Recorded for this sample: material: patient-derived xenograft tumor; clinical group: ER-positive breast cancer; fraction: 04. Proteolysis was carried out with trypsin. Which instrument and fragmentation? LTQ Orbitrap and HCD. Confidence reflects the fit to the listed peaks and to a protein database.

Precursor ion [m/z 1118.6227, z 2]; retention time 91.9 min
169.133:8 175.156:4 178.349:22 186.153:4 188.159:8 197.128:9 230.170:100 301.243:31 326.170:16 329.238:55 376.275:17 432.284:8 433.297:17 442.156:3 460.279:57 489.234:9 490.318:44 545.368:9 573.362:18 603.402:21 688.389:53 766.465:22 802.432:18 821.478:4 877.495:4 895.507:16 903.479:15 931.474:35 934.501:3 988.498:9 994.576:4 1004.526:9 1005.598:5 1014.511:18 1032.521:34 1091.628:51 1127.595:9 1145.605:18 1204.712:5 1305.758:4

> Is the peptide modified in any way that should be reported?
Yes. What should be reported: a TMT 6/10/11-plex tag on the N-terminus and a TMT 6/10/11-plex tag on K16.

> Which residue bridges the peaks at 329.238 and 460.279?
The difference is 131.041, which corresponds to methionine (M), residue mass 131.040.

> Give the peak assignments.
376.275 -> y(1), 433.297 -> y(2), 490.318 -> y(3), 603.402 -> y(4), 766.465 -> y(5), 895.507 -> y(6), 994.576 -> y(7), 1091.628 -> y(8), 1204.712 -> y(9), 1305.758 -> y(10), 329.238 -> b(1), 460.279 -> b(2), 573.362 -> b(3), 688.389 -> b(4), 802.432 -> b(5), 931.474 -> b(6), 1032.521 -> b(7), 1145.605 -> b(8), 877.495 -> y(6)-18, 1014.511 -> b(7)-18, 1127.595 -> b(8)-18, 301.243 -> a(1), 432.284 -> a(2), 545.368 -> a(3), 903.479 -> a(6), 1004.526 -> a(7), 169.133 -> int PV-28, 197.128 -> int PV, 326.170 -> int PVE, 489.234 -> int PVEY, 230.170 -> intact tag

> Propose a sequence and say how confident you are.
(+229.16)-VMIDNETLPVEYLGGK(+229.16)
Confidence: 90%
Close rivals: none close

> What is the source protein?
Carnitine O-acetyltransferase (CRAT, P43155, Homo sapiens), residues 151 to 166.

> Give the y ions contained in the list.
y1, y2, y3, y4, y5, y6, y7, y8, y9 and y10.

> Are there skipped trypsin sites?
The peptide contains none.

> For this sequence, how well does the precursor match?
Theoretical m/z 1118.6186; mass error +3.7 ppm.